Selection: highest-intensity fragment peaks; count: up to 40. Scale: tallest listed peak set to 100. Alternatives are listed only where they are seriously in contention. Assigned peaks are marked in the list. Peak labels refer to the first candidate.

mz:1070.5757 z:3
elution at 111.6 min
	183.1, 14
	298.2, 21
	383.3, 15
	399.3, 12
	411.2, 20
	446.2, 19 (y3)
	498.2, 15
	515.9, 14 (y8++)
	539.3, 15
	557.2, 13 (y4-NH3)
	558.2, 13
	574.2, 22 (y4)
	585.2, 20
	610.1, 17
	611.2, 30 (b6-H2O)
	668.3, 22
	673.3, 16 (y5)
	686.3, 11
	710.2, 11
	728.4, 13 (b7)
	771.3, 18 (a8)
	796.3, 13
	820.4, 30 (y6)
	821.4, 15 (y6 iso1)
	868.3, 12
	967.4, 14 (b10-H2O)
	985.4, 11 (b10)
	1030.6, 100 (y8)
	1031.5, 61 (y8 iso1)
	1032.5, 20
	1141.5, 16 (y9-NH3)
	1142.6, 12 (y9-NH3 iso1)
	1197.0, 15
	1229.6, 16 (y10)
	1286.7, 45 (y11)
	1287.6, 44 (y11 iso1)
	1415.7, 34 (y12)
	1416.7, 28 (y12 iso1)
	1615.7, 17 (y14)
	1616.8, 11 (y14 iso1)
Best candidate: LN(+0.98)SLTVVAGEPAELQASIEGAQPIFVQWLK
Confidence: 0.85
Next best: other (0.15)
Formula: C147H233N35O45 | Calculated mass: 3208.7020 Da | Share of listed intensity explained: 69% | Backbone bonds with an ion: 11 of 29 | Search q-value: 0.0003 | From protein: Titin (TTN, Q8WZ42) | Taxon: Homo sapiens | Order not fixed by the main ion series: L1-V7, A8-E10, P11-A16, S17-I18, A21-Q22, P23-I24, W28-K30

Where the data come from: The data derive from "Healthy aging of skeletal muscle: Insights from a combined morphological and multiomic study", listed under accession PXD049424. The origin of the sample is Homo sapiens. Label-free proteomic profiling of healthy human skeletal muscle biopsies from two groups, to describe molecular differences in muscle under physiological conditions. The proteomes of the two groups were compared as part of a combined morphological, transcriptomic and proteomic study. The sample: material: skeletal muscle biopsy; clinical group: healthy (no neuromuscular disorder); extract: whole tissue protein lysate, tryptic digest. The proteins were cleaved with trypsin. Instrument: Orbitrap Fusion Lumos, HCD. Fragment tolerance: 0.5 m/z.